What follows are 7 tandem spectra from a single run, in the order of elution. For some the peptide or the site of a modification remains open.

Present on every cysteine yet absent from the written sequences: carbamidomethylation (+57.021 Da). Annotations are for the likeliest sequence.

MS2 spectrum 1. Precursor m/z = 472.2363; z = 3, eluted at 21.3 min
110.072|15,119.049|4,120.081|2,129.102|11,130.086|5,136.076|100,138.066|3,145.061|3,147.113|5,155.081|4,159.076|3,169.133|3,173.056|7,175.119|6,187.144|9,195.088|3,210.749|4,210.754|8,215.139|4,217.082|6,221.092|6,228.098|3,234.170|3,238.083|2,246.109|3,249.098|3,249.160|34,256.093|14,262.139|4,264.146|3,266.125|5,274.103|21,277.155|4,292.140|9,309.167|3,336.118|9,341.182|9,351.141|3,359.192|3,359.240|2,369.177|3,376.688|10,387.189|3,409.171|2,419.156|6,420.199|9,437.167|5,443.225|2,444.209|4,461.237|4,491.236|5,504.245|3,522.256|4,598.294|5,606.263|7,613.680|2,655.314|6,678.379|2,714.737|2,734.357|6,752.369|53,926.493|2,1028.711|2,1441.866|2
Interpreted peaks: H immonium 110.072, y1-H2O 129.102, y1-NH3 130.086, Y immonium 136.076, int GD-CO 145.061, y1 147.113, int PG 155.081, int GD 173.056, int TI-CO 187.144, int GH 195.088, int TI 215.139, int DT 217.082, int YG 221.092, a2 249.160, int GDT-H2O 256.093, y2 262.139, int HQ 266.125, int GDT 274.103, b2 277.155, int PGH 292.140, int YGD 336.118, y7++ 376.688, int GDTI 387.189, int PGHQ 420.199, int YGDT 437.167, y4-H2O 443.225, y4-NH3 444.209, y4 461.237, int PGHQA 491.236, y5 598.294, int PGHQAD 606.263, y6 655.314, y7-H2O 734.357, y7 752.369
ID: IYGDTIPGHQADK
Confidence: very strong
Modifications: none | Elemental formula: C62H95N17O21 | Error: -1.3 ppm

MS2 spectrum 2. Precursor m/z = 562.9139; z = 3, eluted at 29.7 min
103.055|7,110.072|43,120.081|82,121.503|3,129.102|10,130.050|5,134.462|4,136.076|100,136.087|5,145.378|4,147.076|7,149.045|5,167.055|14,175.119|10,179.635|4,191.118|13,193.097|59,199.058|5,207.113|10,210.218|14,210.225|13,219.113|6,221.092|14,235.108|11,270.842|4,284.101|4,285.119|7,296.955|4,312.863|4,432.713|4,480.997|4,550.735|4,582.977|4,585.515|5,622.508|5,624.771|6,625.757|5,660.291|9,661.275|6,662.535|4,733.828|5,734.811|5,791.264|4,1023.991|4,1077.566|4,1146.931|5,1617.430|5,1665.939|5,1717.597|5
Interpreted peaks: H immonium 110.072, F immonium 120.081, y1-NH3 130.050, Y immonium 136.076, y1 147.076, int FA-CO 191.118, y3++ 193.097, int AY-CO 207.113, int FA 219.113, b2 221.092, int AY 235.108, y10++ 624.771, y11++ 660.291, y12++ 733.828
ID: GYFAYASNHYQTHQ
Confidence: strong
Modifications: none | Elemental formula: C77H99N21O23 | Error: -1.4 ppm

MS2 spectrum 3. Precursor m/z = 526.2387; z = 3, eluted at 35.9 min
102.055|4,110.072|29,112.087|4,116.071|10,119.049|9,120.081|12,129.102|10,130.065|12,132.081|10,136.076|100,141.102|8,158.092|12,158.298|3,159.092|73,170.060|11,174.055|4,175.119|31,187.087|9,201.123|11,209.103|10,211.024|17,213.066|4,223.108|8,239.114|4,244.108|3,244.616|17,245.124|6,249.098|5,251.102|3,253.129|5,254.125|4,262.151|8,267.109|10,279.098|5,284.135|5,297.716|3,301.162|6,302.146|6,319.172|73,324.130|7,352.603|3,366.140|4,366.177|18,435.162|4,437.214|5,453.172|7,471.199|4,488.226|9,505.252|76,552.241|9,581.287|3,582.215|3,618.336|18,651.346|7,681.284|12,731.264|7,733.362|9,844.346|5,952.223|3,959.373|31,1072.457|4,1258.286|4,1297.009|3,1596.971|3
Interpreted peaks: E immonium 102.055, H immonium 110.072, R-NH3 immonium 112.087, Y immonium 136.076, y1-NH3 158.092, W immonium 159.092, y1 175.119, a2 201.123, int HA 209.103, int EH-CO 239.114, int WG 244.108, y4-NH3++ 244.616, y2-NH3 245.124, int EH-H2O 249.098, int YD-CO 251.102, y4++ 253.129, y2 262.151, int EH 267.109, int YD 279.098, y3-H2O 301.162, y3-NH3 302.146, y3 319.172, int HAD 324.130, b3 366.177, b4 437.214, int EHAD 453.172, y4-NH3 488.226, y4 505.252, b5 552.241, y5 618.336, b6 681.284, y6 733.362, b7 844.346, b8 959.373, b9 1072.457
ID: VEHADEYDLWGSR
Confidence: very strong
Modifications: none | Elemental formula: C69H97N19O24 | Error: -0.7 ppm

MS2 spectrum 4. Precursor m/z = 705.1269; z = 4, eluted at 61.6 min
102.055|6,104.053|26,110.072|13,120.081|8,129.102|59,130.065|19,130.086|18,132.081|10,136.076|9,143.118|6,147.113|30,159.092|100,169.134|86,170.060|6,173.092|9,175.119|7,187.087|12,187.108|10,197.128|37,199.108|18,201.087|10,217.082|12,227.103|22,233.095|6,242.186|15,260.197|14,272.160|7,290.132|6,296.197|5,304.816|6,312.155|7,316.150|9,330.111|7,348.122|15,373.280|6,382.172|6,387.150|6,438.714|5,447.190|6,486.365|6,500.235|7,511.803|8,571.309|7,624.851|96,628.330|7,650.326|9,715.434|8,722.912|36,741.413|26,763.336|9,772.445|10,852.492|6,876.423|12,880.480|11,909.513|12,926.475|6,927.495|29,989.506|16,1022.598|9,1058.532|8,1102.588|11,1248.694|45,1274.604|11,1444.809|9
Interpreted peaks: E immonium 102.055, M immonium 104.053, H immonium 110.072, y1-H2O 129.102, y1-NH3 130.086, y1 147.113, W immonium 159.092, int VP-CO 169.134, int AE-CO 173.092, int VP 197.128, int PE-CO 199.108, int AE 201.087, int TD 217.082, int PE 227.103, int MT 233.095, b2 242.186, y2 260.197, b3-NH3 296.197, int DVP 312.155, int TDV 316.150, int MTD-H2O 330.111, int MTD 348.122, y3 373.280, int AEEG 387.150, int MTDV 447.190, y4 486.365, y9++ 511.803, b5 571.309, y11++ 624.851, b6 628.330, y6 715.434, y13++ 722.912, b7 741.413, y14++ 772.445, y7 852.492, y16++ 880.480, y8 909.513, b8 927.495, y9 1022.598, b9 1058.532, y11 1248.694, b11 1274.604, y13 1444.809
ID: LKAEEGIWMTDVPVPELGHNDLLIK
Confidence: very strong
Modifications: none | Elemental formula: C128H205N31O38S | Error: +0.1 ppm

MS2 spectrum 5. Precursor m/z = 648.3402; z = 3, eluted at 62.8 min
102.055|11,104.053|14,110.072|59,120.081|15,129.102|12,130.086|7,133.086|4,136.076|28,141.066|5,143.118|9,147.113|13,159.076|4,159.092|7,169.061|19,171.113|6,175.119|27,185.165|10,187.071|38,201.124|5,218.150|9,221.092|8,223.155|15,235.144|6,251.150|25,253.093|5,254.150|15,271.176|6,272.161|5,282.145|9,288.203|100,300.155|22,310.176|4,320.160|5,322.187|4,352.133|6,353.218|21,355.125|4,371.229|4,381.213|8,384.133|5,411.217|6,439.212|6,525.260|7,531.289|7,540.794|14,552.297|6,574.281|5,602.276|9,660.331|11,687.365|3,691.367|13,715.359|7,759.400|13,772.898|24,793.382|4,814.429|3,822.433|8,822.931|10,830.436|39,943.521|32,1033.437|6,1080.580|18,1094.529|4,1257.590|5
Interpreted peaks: a1 102.055, M immonium 104.053, H immonium 110.072, Y immonium 136.076, int GL-CO 143.118, a2 159.076, b2-H2O 169.061, int GL 171.113, y1 175.119, b2 187.071, int YG 221.092, int LH-CO 223.155, int LH 251.150, y2-NH3 271.176, a3 272.161, b3-H2O 282.145, y2 288.203, b3 300.155, int VYG 320.160, int HLA 322.187, int YGM 352.133, b4-H2O 381.213, int GMLH 439.212, y4 531.289, y9++ 540.794, y5 660.331, y12++ 691.367, y6 759.400, y13++ 772.898, y14++ 822.433, y14++ isotope 822.931, y7 830.436, y8 943.521, y9 1080.580
ID: EGLVYGMLHLAVEQDIR
Confidence: very strong
Modifications: none | Elemental formula: C86H139N23O26S | Error: +0.3 ppm

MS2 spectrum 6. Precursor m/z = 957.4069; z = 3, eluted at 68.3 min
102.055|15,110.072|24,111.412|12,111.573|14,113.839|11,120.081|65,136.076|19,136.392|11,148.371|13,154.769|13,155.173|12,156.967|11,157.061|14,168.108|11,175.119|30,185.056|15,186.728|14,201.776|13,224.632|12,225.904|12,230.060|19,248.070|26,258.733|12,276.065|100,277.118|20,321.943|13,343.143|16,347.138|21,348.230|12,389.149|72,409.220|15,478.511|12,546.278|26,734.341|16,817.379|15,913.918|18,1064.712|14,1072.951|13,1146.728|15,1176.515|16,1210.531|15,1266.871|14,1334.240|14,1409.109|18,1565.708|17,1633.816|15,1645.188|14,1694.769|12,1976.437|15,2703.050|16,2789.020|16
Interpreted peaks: E immonium 102.055, H immonium 110.072, F immonium 120.081, Y immonium 136.076, y1 175.119, a2 248.070, b2 276.065, int FE 277.118, int MTN 347.138, b3 389.149, y3 409.220, y4 546.278, y6 734.341, y7-CH4SO 817.379, y14-CH4SO 1565.708, y15-CH4SO 1694.769
ID: CDLMTNMVFEFTDTQGVM[Oxidation]GMHYAR
Confidence: weak
Alternative assignments: CDLMTNM[Oxidation]VFEFTDTQGVMGMHYAR (very weak); CDLM[Oxidation]TNMVFEFTDTQGVMGMHYAR (very weak)
The site of the modification is ambiguous.

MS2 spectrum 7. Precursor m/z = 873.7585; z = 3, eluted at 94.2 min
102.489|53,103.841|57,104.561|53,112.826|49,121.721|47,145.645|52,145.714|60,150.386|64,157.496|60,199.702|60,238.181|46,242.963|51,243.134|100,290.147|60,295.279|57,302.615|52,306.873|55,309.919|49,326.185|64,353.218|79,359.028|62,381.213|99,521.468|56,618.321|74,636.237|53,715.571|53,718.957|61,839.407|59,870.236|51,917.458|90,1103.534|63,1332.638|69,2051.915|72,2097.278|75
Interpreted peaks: y2 290.147, a4 353.218, b4 381.213, y5 618.321, y16++ 839.407, y10 1103.534, y13 1332.638
ID: [Gln->pyro-Glu]-QGVLEEFGVTMIGATADAIDKAEDR
Confidence: strong
Modifications: cyclisation to pyroglutamate on the N-terminus | Elemental formula: C112H179N29O41S | Error: +0.1 ppm

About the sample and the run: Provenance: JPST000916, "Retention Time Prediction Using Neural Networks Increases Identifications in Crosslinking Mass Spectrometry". Sample origin: Escherichia coli. Protease: trypsin. Instrument: Q Exactive.